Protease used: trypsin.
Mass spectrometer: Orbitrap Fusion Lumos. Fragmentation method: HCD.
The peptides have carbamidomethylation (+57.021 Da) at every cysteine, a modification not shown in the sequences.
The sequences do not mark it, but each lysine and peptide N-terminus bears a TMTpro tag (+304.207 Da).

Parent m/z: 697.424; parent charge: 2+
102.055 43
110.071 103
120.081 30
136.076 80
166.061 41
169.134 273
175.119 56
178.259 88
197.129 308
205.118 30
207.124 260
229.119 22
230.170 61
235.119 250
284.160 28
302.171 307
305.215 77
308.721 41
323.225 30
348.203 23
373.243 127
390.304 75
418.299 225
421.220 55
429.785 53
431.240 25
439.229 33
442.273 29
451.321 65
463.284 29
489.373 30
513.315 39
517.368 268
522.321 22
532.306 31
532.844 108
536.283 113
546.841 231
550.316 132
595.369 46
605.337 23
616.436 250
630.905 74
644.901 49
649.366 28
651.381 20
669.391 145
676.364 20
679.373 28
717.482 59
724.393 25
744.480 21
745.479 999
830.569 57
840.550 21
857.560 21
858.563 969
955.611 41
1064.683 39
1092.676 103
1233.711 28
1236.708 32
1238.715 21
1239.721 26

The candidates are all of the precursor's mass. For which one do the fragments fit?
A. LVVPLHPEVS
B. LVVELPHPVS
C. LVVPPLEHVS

Option B: LVVELPHPVS.

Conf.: almost certain, 99%
Fragment annotation: 102.055 imm. E, 110.071 imm. H, 169.134 int. PV-CO, 197.129 int. PV, 205.118 y2, 207.124 int. PH-CO, 229.119 int. VE, 235.119 int. PH, 284.160 y3-H2O, 302.171 y3, 305.215 whole tag, 348.203 int. LPH, 390.304 a1, 418.299 b1, 421.220 y4-H2O, 431.240 int. PHPV, 439.229 y4, 489.373 a2, 517.368 b2, 536.283 y5, 546.841 b7^2+, 595.369 b8^2+, 616.436 b3, 644.901 b9^2+, 649.366 y6, 717.482 a4, 745.479 b4, 830.569 a5, 840.550 b5-H2O, 858.563 b5, 955.611 b6, 1064.683 a7, 1092.676 b7